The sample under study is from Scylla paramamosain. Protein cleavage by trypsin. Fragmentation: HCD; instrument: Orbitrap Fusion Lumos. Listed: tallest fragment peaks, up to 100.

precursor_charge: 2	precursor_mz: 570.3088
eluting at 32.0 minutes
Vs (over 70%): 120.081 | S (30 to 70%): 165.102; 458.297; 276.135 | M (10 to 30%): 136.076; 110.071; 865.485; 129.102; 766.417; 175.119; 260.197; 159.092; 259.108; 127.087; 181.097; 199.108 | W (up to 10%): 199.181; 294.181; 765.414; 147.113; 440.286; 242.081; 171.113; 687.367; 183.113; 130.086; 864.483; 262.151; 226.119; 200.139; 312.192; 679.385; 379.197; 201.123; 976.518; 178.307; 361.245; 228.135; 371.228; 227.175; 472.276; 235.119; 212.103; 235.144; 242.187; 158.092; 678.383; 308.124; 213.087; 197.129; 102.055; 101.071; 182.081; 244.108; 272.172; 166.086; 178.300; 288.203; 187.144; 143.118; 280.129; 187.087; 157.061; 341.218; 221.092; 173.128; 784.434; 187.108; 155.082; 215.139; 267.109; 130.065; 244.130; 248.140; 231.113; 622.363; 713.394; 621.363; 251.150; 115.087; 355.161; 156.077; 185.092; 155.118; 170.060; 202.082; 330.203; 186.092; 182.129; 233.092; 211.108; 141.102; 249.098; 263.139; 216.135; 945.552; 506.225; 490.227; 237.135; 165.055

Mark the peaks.
m/z 147.113: y1
m/z 260.197: y2
m/z 361.245: y3
m/z 458.297: y4
m/z 621.363: y5
m/z 678.383: y6
m/z 765.414: y7
m/z 864.483: y8
m/z 276.135: b2
m/z 129.102: y1-H2O
m/z 130.086: y1-NH3
m/z 242.187: y2-H2O
m/z 440.286: y4-H2O
m/z 259.108: b2-NH3
m/z 248.140: a2
m/z 226.119: int. VSG-H2O
m/z 244.130: int. VSG
m/z 294.181: int. PTL-H2O
m/z 308.124: int. SGY
m/z 312.192: int. PTL
m/z 101.071: Q immonium
m/z 120.081: F immonium
m/z 136.076: Y immonium

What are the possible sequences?
FQVSGYPTLK
Confidence in the match: confident, 99%